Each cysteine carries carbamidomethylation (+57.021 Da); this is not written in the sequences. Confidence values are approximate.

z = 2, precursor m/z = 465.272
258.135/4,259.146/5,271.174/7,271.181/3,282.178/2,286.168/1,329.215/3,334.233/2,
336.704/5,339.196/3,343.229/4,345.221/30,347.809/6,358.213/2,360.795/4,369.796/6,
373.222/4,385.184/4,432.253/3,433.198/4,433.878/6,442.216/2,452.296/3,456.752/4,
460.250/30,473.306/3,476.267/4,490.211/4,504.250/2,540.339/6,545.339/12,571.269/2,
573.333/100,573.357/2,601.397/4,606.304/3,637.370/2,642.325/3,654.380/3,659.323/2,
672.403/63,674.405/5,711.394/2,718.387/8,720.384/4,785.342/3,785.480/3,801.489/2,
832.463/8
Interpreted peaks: {"y3 +GLR": 345.221, "y4 +D": 460.250, "y5 +L": 573.333, "y6 +V": 672.403, "y6^2": 336.704, "y7 +L": 785.480, "y2-17": 271.174, "y6-18": 654.380, "p-17^2": 456.752}
Top hit: SGLVLDGLR (almost certain, 99%)
Formula: C40H72N12O13
Precursor neutral mass: 928.529 Da
Peptide ends: one end was not made by the enzyme

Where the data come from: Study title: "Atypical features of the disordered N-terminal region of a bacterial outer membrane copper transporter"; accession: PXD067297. The biological source of the sample is Caulobacter vibrioides NA1000. Conditions of this sample: strain: NA1000; medium: PYE. The digestion used trypsin. Recorded on timsTOF Pro.